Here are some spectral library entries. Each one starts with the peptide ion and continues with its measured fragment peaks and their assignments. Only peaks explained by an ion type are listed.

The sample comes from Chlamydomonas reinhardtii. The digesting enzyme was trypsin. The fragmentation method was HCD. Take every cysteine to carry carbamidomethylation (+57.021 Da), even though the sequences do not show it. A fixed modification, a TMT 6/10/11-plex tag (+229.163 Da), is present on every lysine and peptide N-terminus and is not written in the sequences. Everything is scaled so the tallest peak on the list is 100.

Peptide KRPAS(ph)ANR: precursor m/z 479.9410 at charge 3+
add_peak(112.09, 6) [Imm-R-NH3]
add_peak(158.09, 3) [y1-NH3]
add_peak(175.12, 11) [y1]
add_peak(230.17, 3) [cleaved tag]
add_peak(360.20, 2) [y3]
add_peak(372.27, 5) [b2²⁺]
add_peak(447.28, 100) [precursor-H3PO4³⁺]
add_peak(490.82, 4) [b5-H3PO4²⁺]
add_peak(575.34, 2) [b6²⁺]
add_peak(597.31, 8) [y6-H3PO4]
Posterior probability: 95%